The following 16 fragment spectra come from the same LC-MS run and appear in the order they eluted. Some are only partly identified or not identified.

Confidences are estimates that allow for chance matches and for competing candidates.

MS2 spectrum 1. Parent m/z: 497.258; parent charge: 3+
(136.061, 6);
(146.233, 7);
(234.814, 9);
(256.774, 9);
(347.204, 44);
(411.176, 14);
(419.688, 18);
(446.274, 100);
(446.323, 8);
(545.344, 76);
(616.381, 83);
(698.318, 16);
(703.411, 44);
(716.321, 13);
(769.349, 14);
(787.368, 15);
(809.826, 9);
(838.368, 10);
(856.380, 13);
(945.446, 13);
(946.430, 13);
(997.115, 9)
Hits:
  ETKGQGN[Deamidated]ASAVVTAR 50%
  ETKGQ[Deamidated]GNASAVVTAR 35%
The peaks do not settle the modification site.
From protein: Carbon monoxide dehydrogenase subunit G (CoxG) (FEAC_06330, A0A0D8FX17)
Matched peaks for the leading candidate: 347.204 is y3; 446.274 is y4; 545.344 is y5; 616.381 is y6; 698.318 is b7-18; 703.411 is y7; 716.321 is b7; 769.349 is b8-18; 787.368 is b8; 856.380 is b9-18; 945.446 is b10

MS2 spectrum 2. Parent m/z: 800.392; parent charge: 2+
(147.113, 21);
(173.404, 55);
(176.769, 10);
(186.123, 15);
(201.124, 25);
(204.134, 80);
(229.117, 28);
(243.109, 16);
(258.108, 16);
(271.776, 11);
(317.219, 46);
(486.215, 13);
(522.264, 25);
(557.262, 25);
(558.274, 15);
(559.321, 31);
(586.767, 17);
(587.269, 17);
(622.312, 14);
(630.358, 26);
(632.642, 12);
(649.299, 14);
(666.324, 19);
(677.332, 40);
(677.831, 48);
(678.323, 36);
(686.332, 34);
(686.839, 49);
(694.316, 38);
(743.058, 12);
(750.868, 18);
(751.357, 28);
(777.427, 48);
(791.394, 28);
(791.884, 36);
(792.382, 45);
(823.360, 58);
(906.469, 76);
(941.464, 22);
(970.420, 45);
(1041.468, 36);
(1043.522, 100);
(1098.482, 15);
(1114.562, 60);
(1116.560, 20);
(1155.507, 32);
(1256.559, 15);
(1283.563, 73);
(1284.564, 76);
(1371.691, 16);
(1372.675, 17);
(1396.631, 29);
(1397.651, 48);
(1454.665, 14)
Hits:
  VEQQ[Deamidated]AHEFAGGQLGK 65%
  VEQ[Deamidated]QAHEFAGGQLGK 30%
The peaks do not settle the modification site.
From protein: 3-hydroxybutyryl-CoA dehydrogenase (fadB21, A0A0D8FYK9)
Matched peaks for the leading candidate: 147.113 is y1; 186.123 is y2-18; 201.124 is a2; 204.134 is y2; 229.117 is b2; 243.109 is internal GGQ; 258.108 is internal EQ; 317.219 is y3; 486.215 is b4; 522.264 is y10^2+; 557.262 is b5; 559.321 is y6; 622.312 is y12^2+; 630.358 is y7; 666.324 is a6; 677.332 is y13-18^2+; 677.831 is y13-17^2+; 686.332 is y13^2+; 686.839 is y13^2+ isotope; 694.316 is b6; 750.868 is y14^2+; 777.427 is y8; 791.394 is precursor-18^2+; 791.884 is precursor-17^2+; 792.382 is precursor-17^2+ isotope; 823.360 is b7; 906.469 is y9; 970.420 is b8; 1041.468 is b9; 1043.522 is y10; 1098.482 is b10; 1114.562 is y11; 1155.507 is b11; 1283.563 is b12; 1284.564 is b12 isotope; 1371.691 is y13; 1396.631 is b13

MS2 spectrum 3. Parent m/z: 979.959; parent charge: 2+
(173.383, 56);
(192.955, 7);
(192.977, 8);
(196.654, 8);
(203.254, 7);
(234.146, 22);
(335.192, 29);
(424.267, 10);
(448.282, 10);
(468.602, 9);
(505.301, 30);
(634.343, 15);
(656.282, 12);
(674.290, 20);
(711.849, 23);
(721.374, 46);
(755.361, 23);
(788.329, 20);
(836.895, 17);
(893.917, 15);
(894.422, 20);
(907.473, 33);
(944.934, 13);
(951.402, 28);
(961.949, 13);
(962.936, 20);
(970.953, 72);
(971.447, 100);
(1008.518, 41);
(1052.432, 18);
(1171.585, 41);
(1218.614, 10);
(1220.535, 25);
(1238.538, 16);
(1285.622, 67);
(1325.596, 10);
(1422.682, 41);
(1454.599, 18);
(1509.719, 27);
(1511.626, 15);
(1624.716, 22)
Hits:
  ATNYSHNYTSVSEGLTSK 99%
From protein: Leucine-specific-binding protein (livK, A0A0D8FQH3); Peptide ends: one end was not made by the enzyme
Matched peaks: 234.146 is y2; 335.192 is y3; 448.282 is y4; 505.301 is y5; 634.343 is y6; 656.282 is b6-18; 674.290 is b6; 711.849 is y13^2+; 721.374 is y7; 755.361 is y14^2+; 788.329 is b7; 836.895 is y15^2+; 893.917 is y16^2+; 894.422 is y16^2+ isotope; 907.473 is y9; 951.402 is b8; 970.953 is precursor-18^2+; 971.447 is precursor-17^2+; 1008.518 is y10; 1052.432 is b9; 1171.585 is y11; 1220.535 is b11-18; 1238.538 is b11; 1285.622 is y12; 1325.596 is b12; 1422.682 is y13; 1454.599 is b13; 1509.719 is y14; 1511.626 is b14; 1624.716 is b15

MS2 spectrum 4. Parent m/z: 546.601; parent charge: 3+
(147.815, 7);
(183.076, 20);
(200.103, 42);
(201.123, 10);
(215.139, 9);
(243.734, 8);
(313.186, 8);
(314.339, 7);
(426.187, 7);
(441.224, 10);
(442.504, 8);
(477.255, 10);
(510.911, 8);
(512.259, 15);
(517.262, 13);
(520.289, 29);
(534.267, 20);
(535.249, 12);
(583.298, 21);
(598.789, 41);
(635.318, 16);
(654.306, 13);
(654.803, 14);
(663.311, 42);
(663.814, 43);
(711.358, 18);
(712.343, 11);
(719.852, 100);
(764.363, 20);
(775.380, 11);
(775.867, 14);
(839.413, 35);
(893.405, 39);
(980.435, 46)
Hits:
  AQLEEN[Deamidated]LGAQAAHER 95%
From protein: L-glyceraldehyde 3-phosphate reductase (gpr1, A0A0D8FWV0)
Matched peaks: 183.076 is b2-17; 200.103 is b2; 313.186 is b3; 441.224 is y3; 512.259 is y4; 534.267 is y10^2+; 583.298 is y5; 598.789 is y11^2+; 654.306 is y12-18^2+; 654.803 is y12-17^2+; 663.311 is y12^2+; 663.814 is y12^2+ isotope; 711.358 is y6; 719.852 is y13^2+; 839.413 is y8

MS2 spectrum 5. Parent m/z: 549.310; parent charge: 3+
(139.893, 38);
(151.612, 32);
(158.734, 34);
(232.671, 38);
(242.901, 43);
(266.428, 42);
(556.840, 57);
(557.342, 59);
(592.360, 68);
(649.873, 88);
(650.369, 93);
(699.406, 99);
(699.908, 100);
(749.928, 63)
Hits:
  FTVN[Deamidated]APASAKPITSLK 90%
Matched peaks: 556.840 is y11^2+; 557.342 is y11^2+ isotope; 592.360 is y12^2+; 649.873 is y13^2+; 650.369 is y13^2+ isotope; 699.406 is y14^2+; 699.908 is y14^2+ isotope; 749.928 is y15^2+

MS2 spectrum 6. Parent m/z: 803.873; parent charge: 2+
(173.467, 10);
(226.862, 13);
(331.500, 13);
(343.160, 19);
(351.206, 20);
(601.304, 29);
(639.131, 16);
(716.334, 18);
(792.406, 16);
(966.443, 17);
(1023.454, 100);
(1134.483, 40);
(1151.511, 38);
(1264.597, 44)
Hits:
  VN[Deamidated]QLQGSYN[Deamidated]SYFGK 80%
  VNQ[Deamidated]LQGSYN[Deamidated]SYFGK 10%
The peaks do not settle the modification site.
From protein: Penicillin-binding protein PbpB (pbpB1, A0A0D8FXR8)
Matched peaks for the leading candidate: 343.160 is b3; 351.206 is y3; 601.304 is y5; 716.334 is y6; 1023.454 is y9; 1134.483 is y10-17; 1151.511 is y10; 1264.597 is y11

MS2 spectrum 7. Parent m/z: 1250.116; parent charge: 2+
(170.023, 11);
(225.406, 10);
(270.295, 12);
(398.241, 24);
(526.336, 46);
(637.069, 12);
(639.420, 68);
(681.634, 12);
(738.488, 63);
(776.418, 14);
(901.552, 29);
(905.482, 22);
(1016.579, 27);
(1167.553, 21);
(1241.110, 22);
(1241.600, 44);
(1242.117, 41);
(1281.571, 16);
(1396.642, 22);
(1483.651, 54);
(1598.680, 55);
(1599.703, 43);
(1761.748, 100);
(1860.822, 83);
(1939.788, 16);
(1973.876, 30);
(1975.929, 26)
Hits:
  IKNVAIVYDSNDFDQ[Deamidated]SQAETLK 85%
From protein: Leucine-specific-binding protein (livK, A0A0D8FQH3)
Matched peaks: 398.241 is internal NVAI; 526.336 is b5; 639.420 is b6; 738.488 is b7; 776.418 is y7; 901.552 is b8; 1016.579 is b9; 1167.553 is y10; 1241.110 is precursor-18^2+; 1241.600 is precursor-17^2+; 1483.651 is y13; 1598.680 is y14; 1761.748 is y15; 1860.822 is y16

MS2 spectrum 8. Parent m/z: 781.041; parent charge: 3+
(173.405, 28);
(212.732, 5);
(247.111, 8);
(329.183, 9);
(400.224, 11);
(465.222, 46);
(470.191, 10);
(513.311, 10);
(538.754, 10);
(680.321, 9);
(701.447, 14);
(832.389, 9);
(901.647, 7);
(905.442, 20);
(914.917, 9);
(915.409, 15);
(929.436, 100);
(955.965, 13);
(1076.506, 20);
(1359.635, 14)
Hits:
  INTIAPENEPWFPGDEQVER 90%
From protein: Pyruvate dehydrogenase E1 component (aceE, A0A0D8FY29); Peptide ends: one end was not made by the enzyme
Matched peaks: 329.183 is b3; 400.224 is internal NTIA; 465.222 is y8^2+; 470.191 is internal PENE; 513.311 is b5; 538.754 is y9^2+; 680.321 is y11^2+; 832.389 is y7; 914.917 is y15^2+; 929.436 is y8; 1076.506 is y9; 1359.635 is y11

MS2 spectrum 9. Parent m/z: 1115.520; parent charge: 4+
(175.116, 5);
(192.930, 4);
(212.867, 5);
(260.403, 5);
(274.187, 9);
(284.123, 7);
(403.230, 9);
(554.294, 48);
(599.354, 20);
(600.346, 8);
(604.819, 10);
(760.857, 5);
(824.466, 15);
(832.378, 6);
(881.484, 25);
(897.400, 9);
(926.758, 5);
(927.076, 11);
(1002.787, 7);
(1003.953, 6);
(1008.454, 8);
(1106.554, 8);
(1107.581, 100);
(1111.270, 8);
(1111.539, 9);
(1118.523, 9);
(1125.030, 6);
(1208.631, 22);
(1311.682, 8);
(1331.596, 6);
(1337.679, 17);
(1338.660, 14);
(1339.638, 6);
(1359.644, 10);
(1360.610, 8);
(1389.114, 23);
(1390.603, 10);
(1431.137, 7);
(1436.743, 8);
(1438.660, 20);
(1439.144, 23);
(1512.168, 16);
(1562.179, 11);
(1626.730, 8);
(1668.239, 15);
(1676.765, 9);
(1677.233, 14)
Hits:
  VDVGW[Oxidation]SEAPEAHHWELFLQDNDGGAVM[Oxidation]VETPEGPQPVEVR 15%
  VDVGWSEAPEAHHW[Oxidation]ELFLQDNDGGAVM[Oxidation]VETPEGPQPVEVR 15%
The peaks do not settle the modification site.
Matched peaks for the leading candidate: 175.116 is y1; 274.187 is y2; 284.123 is internal PEG; 403.230 is y3; 554.294 is y10^2+; 599.354 is y5; 604.819 is y11^2+; 824.466 is y7; 881.484 is y8; 1003.953 is b17^2+; 1008.454 is b27^3+; 1107.581 is y10; 1111.270 is precursor-17^4+; 1208.631 is y11; 1337.679 is y12; 1389.114 is b25^2+; 1436.743 is y13; 1438.660 is b26^2+; 1512.168 is b27^2+; 1668.239 is b30-17^2+; 1676.765 is b30^2+

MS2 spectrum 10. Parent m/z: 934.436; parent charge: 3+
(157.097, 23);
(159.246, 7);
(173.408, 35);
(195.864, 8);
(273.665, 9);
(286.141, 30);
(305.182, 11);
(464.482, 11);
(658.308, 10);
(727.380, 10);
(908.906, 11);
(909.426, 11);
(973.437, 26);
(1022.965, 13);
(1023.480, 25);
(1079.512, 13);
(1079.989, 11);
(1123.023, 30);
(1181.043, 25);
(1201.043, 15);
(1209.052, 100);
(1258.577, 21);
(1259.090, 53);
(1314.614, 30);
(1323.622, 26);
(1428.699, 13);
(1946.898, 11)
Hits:
  GVEVGDSLVEEQ[Deamidated]MIDQC[Carbamidomethyl]QHLLDTGK 50%
  GVEVGDSLVEEQMIDQC[Carbamidomethyl]Q[Deamidated]HLLDTGK 15%
  GVEVGDSLVEEQMIDQ[Deamidated]C[Carbamidomethyl]QHLLDTGK 15%
The peaks do not settle the modification site.
Matched peaks for the leading candidate: 157.097 is b2; 286.141 is b3; 305.182 is y3; 908.906 is y15^2+; 973.437 is y16^2+; 1022.965 is y17^2+; 1079.512 is y18^2+; 1123.023 is y19^2+; 1209.052 is y21^2+; 1258.577 is y22^2+; 1259.090 is y22^2+ isotope; 1314.614 is y11

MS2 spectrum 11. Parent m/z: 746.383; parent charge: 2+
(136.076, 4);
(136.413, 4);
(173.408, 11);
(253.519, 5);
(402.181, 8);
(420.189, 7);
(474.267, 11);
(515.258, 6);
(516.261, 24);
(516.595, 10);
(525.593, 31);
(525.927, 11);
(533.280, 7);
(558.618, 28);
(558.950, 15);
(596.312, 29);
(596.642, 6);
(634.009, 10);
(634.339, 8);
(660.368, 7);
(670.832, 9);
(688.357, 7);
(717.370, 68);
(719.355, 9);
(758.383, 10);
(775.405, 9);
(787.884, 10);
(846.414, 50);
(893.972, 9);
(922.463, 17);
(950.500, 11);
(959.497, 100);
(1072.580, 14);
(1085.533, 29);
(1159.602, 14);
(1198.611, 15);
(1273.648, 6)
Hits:
  FANSILEPLW[Dioxidation]NR 65%
  FANSLLEPLW[Dioxidation]NR 20%
Leucine and isoleucine cannot be told apart here.
Matched peaks for the leading candidate: 402.181 is b4-18; 420.189 is b4; 515.258 is b5-18; 533.280 is b5; 717.370 is y5; 758.383 is b7-17; 775.405 is b7; 846.414 is y6; 959.497 is y7; 1072.580 is y8; 1159.602 is y9; 1273.648 is y10

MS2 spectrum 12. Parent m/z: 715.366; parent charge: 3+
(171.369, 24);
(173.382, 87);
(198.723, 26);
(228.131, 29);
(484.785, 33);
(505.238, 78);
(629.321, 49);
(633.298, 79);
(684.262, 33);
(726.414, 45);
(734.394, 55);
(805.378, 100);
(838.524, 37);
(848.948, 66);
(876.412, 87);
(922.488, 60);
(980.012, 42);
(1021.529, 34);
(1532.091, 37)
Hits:
  QGLDVIVIEATEATAQAGSN[Deamidated]R 80%
Matched peaks: 505.238 is y5; 633.298 is y6; 805.378 is y8; 876.412 is y9; 980.012 is y19^2+

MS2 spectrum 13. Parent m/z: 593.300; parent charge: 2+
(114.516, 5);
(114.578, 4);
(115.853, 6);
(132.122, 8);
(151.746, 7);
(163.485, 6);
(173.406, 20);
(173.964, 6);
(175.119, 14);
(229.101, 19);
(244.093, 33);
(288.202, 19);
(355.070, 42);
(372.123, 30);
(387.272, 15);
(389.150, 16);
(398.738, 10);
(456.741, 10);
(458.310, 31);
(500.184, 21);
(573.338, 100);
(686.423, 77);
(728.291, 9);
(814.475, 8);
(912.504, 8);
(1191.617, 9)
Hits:
  C[Pyro-carbamidomethyl]IDQLDAVIR 70%
Matched peaks: 175.119 is y1; 229.101 is a2; 244.093 is internal DQ; 288.202 is y2; 372.123 is b3; 387.272 is y3; 398.738 is y7-18^2+; 456.741 is y8-17^2+; 458.310 is y4; 500.184 is b4; 573.338 is y5; 686.423 is y6; 728.291 is b6; 814.475 is y7

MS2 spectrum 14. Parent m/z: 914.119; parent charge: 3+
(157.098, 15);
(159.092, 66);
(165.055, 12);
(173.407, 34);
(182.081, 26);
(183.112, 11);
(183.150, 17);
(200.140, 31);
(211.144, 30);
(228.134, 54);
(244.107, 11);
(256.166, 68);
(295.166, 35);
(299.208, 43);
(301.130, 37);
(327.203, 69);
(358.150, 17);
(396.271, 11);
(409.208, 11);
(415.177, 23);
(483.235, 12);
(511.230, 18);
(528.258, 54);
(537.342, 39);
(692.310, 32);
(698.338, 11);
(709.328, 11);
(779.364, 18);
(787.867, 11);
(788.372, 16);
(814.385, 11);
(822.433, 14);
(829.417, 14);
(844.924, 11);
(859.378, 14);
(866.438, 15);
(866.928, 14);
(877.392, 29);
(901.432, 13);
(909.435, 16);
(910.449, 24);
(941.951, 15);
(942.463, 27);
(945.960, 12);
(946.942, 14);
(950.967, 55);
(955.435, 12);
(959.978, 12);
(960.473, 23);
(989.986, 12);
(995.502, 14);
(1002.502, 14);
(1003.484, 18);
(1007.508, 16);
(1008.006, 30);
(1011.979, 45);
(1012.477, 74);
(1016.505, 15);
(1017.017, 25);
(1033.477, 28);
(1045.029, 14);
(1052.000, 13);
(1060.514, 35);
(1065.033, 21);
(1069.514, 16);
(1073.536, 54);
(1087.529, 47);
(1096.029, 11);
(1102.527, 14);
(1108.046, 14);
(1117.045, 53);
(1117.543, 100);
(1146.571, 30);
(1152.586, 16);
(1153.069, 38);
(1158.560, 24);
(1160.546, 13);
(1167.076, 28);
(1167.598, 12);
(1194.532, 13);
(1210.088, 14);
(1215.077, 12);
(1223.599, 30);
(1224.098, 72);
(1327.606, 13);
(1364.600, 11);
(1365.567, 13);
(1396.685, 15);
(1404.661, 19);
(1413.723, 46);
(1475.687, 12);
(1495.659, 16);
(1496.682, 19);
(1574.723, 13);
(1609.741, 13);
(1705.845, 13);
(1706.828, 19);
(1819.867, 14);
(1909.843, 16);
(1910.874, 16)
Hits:
  VGVAPLPTFSGHSYPGYSTIGGWNLY 99%
From protein: Putative ABC transporter-binding protein (FEAC_27220, A0A0D8FQH5); Peptide ends: one end was not made by the enzyme
Matched peaks: 157.098 is b2; 159.092 is imm W; 182.081 is y1; 228.134 is internal GVA; 256.166 is b3; 295.166 is y2; 299.208 is a4; 301.130 is internal GGW; 327.203 is b4; 358.150 is internal GWN; 409.208 is y3; 415.177 is internal GGWN; 537.342 is b6; 692.310 is y6-17; 709.328 is y6; 877.392 is y16-18^2+; 909.435 is b18^2+; 950.967 is b19-18^2+; 959.978 is b19^2+; 960.473 is b19^2+ isotope; 1007.508 is b20-18^2+; 1008.006 is b20-18^2+ isotope; 1016.505 is b20^2+; 1045.029 is b21^2+; 1073.536 is b22^2+; 1102.527 is y20^2+; 1215.077 is b24-17^2+; 1223.599 is b24^2+; 1224.098 is b24^2+ isotope; 1413.723 is b14

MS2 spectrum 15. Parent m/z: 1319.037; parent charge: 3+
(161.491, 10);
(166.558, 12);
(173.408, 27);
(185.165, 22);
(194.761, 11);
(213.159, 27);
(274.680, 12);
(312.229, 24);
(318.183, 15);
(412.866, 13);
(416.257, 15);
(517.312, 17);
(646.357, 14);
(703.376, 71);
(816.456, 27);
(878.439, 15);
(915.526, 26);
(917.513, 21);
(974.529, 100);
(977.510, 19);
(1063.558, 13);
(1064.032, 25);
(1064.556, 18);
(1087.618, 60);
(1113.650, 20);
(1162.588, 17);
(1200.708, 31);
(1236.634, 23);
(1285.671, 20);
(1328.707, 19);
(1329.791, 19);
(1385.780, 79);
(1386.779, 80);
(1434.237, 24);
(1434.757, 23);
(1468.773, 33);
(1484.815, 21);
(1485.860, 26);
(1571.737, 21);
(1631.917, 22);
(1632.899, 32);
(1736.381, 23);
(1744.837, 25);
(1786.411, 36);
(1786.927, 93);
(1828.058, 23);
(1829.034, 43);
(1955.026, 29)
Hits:
  LVVAPSSGVFRPEAAN[Deamidated]C[Carbamidomethyl]VVGDPVFVGQLLGTIGETQIR picked at isotope +1 50%
  LVVAPSSGVFRPEAANC[Carbamidomethyl]VVGDPVFVGQLLGTIGETQIR picked at isotope +2 30%
  LVVAPSSGVFRPEAANC[Carbamidomethyl]VVGDPVFVGQ[Deamidated]LLGTIGETQIR picked at isotope +1 10%
Deamidation and a 13C precursor both add about 1 Da.
From protein: [acyl-carrier-protein] S-malonyltransferase (baeC, A0A0D8FSJ5)
Matched peaks for the leading candidate: 185.165 is a2; 213.159 is b2; 312.229 is b3; 416.257 is y3; 517.312 is y4; 646.357 is y5; 703.376 is y6; 816.456 is y7; 917.513 is y8; 974.529 is y9; 1064.032 is b21^2+; 1087.618 is y10; 1113.650 is b11; 1200.708 is y11; 1385.780 is y13; 1386.779 is y13 isotope; 1434.237 is b28^2+; 1484.815 is y14; 1631.917 is y15; 1786.411 is y34^2+; 1786.927 is y34^2+ isotope; 1828.058 is y17; 1955.026 is b19

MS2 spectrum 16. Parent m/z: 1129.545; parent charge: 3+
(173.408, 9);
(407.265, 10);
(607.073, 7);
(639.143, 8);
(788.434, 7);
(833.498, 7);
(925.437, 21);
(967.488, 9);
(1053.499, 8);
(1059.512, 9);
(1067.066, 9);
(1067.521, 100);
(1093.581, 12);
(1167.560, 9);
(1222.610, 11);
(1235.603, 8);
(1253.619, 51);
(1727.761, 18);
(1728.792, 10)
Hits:
  ADDRGDPVVQLSPPLVC[Carbamidomethyl]ESEQ[Deamidated]FDEMVAILR 60%
Matched peaks: 407.265 is internal PPLV; 925.437 is b9; 1053.499 is b10; 1067.521 is y18^2+; 1093.581 is y9; 1167.560 is y20^2+; 1222.610 is y10; 1235.603 is b12-18; 1253.619 is b12; 1727.761 is y14

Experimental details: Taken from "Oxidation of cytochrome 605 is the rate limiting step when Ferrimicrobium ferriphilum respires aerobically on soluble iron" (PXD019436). The biological source of the sample is Ferrimicrobium acidiphilum DSM 19497. The sample: strain: DSM 19497; material: cells. Enzyme: trypsin. Spectra from Orbitrap Fusion, fragmentation method HCD.